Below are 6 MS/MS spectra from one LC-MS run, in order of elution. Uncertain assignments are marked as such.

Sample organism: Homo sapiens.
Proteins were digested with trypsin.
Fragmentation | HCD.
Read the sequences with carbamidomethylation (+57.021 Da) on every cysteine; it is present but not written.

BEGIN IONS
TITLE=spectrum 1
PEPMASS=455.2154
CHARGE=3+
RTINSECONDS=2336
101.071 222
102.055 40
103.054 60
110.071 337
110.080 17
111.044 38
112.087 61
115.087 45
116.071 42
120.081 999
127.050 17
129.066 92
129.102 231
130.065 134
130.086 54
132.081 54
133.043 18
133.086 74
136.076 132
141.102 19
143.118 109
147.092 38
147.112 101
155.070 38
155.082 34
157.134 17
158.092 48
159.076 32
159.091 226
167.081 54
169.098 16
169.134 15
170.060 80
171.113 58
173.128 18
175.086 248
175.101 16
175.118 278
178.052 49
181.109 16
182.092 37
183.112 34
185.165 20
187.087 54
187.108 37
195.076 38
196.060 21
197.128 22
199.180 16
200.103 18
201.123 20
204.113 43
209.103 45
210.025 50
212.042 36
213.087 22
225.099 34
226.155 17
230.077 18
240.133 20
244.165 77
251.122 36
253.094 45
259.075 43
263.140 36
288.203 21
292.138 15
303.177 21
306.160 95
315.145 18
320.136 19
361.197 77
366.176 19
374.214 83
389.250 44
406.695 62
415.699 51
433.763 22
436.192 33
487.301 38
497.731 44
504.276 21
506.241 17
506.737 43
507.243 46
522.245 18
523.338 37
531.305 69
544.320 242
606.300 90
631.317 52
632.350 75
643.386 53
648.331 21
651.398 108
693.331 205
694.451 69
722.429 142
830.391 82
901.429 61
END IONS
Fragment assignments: 101.071 immonium Q, 110.071 immonium H, 112.087 immonium R-NH3, 120.081 immonium F, 133.043 immonium C(cam), 158.092 y1-NH3, 159.091 immonium W, 175.118 y1, 306.160 a2, 406.695 y7-H2O^2+, 415.699 y7^2+, 436.192 y3, 506.241 y9-H2O^2+, 506.737 y9-NH3^2+, 507.243 y9-NH3^2+ M+1, 606.300 y5, 693.331 y6, 830.391 y7, 901.429 y8
Candidates:
1) FWQAHSGICTR at M+1 - likely, 80%
2) FWQ(deam)AHSGICTR - unlikely, 5%
The 1 Da shift has two readings: isotope or deamidation.
Source protein: Target of rapamycin complex subunit LST8 (MLST8, Q9BVC4)
Position in protein: 26-36

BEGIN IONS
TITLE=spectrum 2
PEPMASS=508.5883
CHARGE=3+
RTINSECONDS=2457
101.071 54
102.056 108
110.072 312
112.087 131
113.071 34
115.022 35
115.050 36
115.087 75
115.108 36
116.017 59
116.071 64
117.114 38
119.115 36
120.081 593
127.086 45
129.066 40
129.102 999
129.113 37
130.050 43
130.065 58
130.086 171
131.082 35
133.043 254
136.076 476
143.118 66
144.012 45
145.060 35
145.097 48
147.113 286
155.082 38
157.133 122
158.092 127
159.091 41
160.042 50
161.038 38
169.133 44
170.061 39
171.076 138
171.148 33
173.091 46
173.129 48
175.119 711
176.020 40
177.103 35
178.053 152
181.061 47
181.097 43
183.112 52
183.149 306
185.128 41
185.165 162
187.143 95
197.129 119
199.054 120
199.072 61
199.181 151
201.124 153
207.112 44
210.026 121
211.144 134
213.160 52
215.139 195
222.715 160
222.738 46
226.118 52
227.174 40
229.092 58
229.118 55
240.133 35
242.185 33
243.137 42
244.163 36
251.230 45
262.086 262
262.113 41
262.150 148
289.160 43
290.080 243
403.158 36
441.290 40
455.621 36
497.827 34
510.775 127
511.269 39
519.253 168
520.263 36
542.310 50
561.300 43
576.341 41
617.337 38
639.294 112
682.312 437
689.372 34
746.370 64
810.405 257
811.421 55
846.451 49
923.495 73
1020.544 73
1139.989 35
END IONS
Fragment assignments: 102.056 immonium E, 112.087 immonium R-NH3, 129.113 immonium R, 133.043 a1, 136.076 immonium Y, 158.092 y1-NH3, 175.119 y1, 262.086 a2, 290.080 b2, 403.158 b3, 510.775 y8^2+, 519.253 y4, 561.300 y9^2+, 682.312 y5, 810.405 y6, 923.495 y7, 1020.544 y8
Candidates:
1) CELTPLKYNTER - confident, 99%
Share of listed intensity explained: 32%
Source protein: WD repeat-containing protein 26 (WDR26, Q9H7D7)
Position in protein: 238-249

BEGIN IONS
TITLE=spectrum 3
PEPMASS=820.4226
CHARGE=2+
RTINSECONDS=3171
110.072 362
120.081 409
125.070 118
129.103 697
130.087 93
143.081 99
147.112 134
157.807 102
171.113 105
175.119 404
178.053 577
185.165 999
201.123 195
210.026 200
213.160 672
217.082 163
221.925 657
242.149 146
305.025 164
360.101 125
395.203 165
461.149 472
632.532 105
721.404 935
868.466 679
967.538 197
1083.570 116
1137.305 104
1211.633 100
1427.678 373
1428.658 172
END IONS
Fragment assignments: 120.081 immonium F, 175.119 y1, 185.165 a2, 201.123 int(VT), 213.160 b2, 217.082 int(TD), 395.203 y3, 461.149 int(TDED), 721.404 y6, 868.466 y7, 967.538 y8, 1427.678 y12
Candidates:
1) LVTDEDVFPTKYGR - probable, 90%
Share of listed intensity explained: 58%
Source protein: MOB kinase activator 2 (MOB2, Q70IA6)
Position in protein: 121-134

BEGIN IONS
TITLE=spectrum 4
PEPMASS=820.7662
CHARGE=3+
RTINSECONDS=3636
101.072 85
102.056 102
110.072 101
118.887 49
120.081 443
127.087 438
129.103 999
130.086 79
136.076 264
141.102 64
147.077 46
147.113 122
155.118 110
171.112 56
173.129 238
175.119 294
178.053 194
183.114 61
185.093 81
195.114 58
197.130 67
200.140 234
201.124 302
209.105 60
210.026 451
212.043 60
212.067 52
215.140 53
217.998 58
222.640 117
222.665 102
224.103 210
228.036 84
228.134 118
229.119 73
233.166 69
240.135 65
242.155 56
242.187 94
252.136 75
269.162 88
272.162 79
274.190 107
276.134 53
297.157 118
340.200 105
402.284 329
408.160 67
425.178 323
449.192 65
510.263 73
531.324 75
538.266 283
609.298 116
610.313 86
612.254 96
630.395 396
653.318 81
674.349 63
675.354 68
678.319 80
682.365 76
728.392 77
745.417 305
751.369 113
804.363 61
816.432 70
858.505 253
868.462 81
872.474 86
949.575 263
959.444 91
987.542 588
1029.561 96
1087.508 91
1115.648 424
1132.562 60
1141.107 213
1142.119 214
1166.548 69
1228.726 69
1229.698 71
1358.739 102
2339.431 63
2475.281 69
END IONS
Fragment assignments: 102.056 immonium E, 129.103 y1-H2O, 130.086 y1-NH3, 147.113 y1, 272.162 int(LAS), 402.284 y3, 531.324 y4, 630.395 y5, 728.392 y6-NH3, 745.417 y6, 858.505 y7, 872.474 y15^2+, 987.542 y8, 1029.561 y18^2+, 1115.648 y9, 1228.726 y10
Candidates:
1) (ac)-M(ox)VNSNLASVEELKEIDVEVRK - probable, 90%
Share of listed intensity explained: 32%
Source protein: Pyruvate dehydrogenase E1 component subunit alpha, somatic form, mitochondrial (PDHA1, P08559)
Position in protein: 324-344

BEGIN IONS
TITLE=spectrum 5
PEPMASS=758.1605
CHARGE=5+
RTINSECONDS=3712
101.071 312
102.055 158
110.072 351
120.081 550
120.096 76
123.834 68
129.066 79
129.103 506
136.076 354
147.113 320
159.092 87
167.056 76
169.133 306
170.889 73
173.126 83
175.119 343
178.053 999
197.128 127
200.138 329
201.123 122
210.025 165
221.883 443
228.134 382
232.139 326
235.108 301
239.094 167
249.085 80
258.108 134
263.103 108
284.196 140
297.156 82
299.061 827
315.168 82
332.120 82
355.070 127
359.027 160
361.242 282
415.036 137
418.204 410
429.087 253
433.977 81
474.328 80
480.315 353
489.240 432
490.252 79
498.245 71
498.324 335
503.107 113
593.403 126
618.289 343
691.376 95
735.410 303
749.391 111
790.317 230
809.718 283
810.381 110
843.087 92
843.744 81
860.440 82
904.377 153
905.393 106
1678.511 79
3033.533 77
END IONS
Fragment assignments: 101.071 immonium Q, 102.055 immonium E, 110.072 immonium H, 120.081 immonium F, 175.119 y1, 232.139 y2, 235.108 a2, 258.108 int(EAG), 263.103 b2, 297.156 int(SVQ-H2O), 315.168 int(SVQ), 332.120 b3-H2O, 418.204 y4, 489.240 y5, 618.289 y6, 790.317 y8, 809.718 b21^3+, 904.377 y9
Candidates:
1) DFSVQIKFPDREENAVHSTEPVVQENGDEAGEGR at M+1 - probable, 90%
Share of listed intensity explained: 34%
Source protein: Vigilin (HDLBP, Q00341)
Position in protein: 902-935

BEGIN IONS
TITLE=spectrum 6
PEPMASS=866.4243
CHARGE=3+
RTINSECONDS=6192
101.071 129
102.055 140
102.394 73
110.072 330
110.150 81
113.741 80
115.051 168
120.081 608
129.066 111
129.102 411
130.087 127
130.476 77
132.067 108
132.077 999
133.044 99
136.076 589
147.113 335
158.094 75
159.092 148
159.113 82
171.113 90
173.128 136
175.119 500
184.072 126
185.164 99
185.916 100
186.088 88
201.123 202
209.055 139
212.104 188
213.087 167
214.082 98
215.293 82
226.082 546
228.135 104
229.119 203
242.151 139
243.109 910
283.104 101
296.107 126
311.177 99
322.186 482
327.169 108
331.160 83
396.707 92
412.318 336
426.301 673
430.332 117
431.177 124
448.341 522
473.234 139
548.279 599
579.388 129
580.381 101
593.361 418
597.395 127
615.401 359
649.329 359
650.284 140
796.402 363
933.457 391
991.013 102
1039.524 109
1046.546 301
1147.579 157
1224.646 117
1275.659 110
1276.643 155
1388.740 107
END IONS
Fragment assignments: 101.071 immonium Q, 102.055 immonium E, 110.072 immonium H, 115.051 int(GG), 120.081 immonium F, 133.044 immonium C(cam), 136.076 immonium Y, 158.094 y1-NH3, 173.128 int(SL-CO), 175.119 y1, 186.088 int(QG), 201.123 int(SL), 226.082 b2-NH3, 228.135 int(LN), 242.151 int(LQ), 243.109 b2, 283.104 b3-NH3, 322.186 y2, 548.279 y4, 649.329 y5, 796.402 y6, 933.457 y7, 1046.546 y8, 1147.579 y9, 1275.659 y10, 1388.740 y11
Candidates:
1) NQGGTCYLNSLLQTLHFTPEFR at M+1 - likely, 65%
2) NQGGTCYLNSLLQ(deam)TLHFTPEFR - unlikely, 15%
3) NQGGTCYLN(deam)SLLQTLHFTPEFR - unlikely, 5%
Source protein: Ubiquitin carboxyl-terminal hydrolase 40 (USP40, Q9NVE5)
Position in protein: 45-66